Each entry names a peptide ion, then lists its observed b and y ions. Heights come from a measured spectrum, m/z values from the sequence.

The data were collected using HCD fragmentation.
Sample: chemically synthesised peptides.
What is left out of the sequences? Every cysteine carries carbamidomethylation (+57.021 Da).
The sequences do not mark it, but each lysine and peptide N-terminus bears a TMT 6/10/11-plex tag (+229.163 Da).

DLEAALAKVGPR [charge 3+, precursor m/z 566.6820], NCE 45
-----
- 175.119=30% = y1
- 272.172=13% = y2
- 329.193=27% = y3
- 345.197=90% = b1
- 393.263=2% = y5^2+
- 428.262=23% = y4
- 428.782=6% = y6^2+
- 458.281=39% = b2
- 485.324=6% = y7^2+
- 520.843=5% = y8^2+
- 556.361=18% = y9^2+
- 587.324=100% = b3
- 620.882=9% = y10^2+
- 635.892=32% = b8^2+
- 658.361=99% = b4
- 677.424=16% = y11^2+
- 685.426=5% = b9^2+
- 713.937=5% = b10^2+
- 729.398=92% = b5
- 785.519=9% = y5
- 842.482=36% = b6
- 856.557=22% = y6
- 913.519=26% = b7
- 969.641=16% = y7
- 1040.678=19% = y8
- 1111.715=22% = y9
- 1240.757=12% = y10
- 1353.842=3% = y11
-----

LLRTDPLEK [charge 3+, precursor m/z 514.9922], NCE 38
-----
- 306.723=3% = b3^2+
- 343.254=5% = b1
- 357.247=2% = b4^2+
- 358.231=1% = y4^2+
- 376.276=9% = y1
- 414.761=100% = b5^2+
- 456.338=2% = b2
- 505.318=10% = y2
- 618.402=3% = y3
- 715.455=30% = y4
- 828.514=1% = b5
-----

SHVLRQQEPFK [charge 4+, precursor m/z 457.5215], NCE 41
-----
- 227.634=24% = b2^2+
- 274.843=2% = b5^3+
- 277.168=8% = b3^2+
- 310.702=6% = y3^2+
- 317.202=33% = b1
- 317.529=4% = b6^3+
- 333.710=2% = b4^2+
- 360.215=7% = b7^3+
- 376.276=100% = y1
- 411.761=28% = b5^2+
- 454.261=89% = b2
- 475.790=23% = b6^2+
- 523.344=77% = y2
- 539.820=38% = b7^2+
- 553.330=19% = b3
- 581.333=4% = y7^2+
- 604.341=18% = b8^2+
- 620.397=46% = y3
- 637.875=9% = y8^2+
- 652.867=1% = b9^2+
- 666.414=8% = b4
- 687.409=2% = y9^2+
- 749.440=2% = y4
- 822.515=2% = b5
- 1005.557=2% = y6
-----

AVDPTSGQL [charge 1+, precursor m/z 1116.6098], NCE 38
-----
- 301.207=42% = b1
- 400.276=22% = b2
- 515.303=100% = b3
- 602.314=3% = y6
- 612.355=3% = b4
- 713.403=4% = b5
- 800.435=3% = b6
- 857.457=3% = b7
- 985.515=2% = b8
-----

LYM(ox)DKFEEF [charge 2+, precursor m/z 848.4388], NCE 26
-----
- 343.254=45% = b1
- 506.318=17% = b2
- 563.323=12% = b5^2+
- 636.857=15% = b6^2+
- 653.353=6% = b3
- 701.378=62% = b7^2+
- 765.899=100% = b8^2+
- 768.380=52% = b4
- 928.498=91% = y5
- 1043.525=11% = y6
- 1190.560=10% = y7
- 1353.623=32% = y8
-----

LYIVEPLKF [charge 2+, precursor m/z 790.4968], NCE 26
-----
- 343.254=49% = b1
- 506.318=42% = b2
- 523.344=12% = y2
- 619.402=56% = b3
- 636.428=5% = y3
- 707.957=64% = b8^2+
- 718.470=43% = b4
- 733.481=100% = y4
- 847.513=88% = b5
- 862.524=50% = y5
- 961.592=62% = y6
- 1057.650=7% = b7
- 1074.676=35% = y7
- 1237.739=49% = y8
-----